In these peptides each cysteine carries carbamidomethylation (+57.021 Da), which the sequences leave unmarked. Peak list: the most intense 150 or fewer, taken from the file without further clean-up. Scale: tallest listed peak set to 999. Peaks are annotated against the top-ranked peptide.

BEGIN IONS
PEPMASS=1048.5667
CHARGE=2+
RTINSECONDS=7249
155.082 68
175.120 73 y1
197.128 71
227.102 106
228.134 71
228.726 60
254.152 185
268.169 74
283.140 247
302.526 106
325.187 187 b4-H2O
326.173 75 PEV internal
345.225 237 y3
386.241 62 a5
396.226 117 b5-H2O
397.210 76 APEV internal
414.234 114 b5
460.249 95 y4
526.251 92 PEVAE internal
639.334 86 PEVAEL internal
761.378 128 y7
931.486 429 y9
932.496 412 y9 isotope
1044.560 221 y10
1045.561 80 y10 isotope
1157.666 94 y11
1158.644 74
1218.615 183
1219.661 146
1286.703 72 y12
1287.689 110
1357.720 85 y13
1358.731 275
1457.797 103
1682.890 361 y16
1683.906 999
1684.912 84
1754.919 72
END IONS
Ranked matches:
1. AGLTAPEVAELLGISVDDVAR, 0.99
Mods: none | Precursor error: +1.3 ppm | Bonds covered: 10 of 20 | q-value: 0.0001 | Observed mass: 2095.119 Da | Order not shown by the fragments: A1-A5, P6-V8, G13-I14, S15-D17, V19-A20

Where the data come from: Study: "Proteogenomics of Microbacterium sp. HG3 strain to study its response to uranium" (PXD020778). The sample originates from Microbacterium sp. Recorded for this sample: strain: HG3. For digestion, trypsin was used. Which instrument? Q Exactive HF.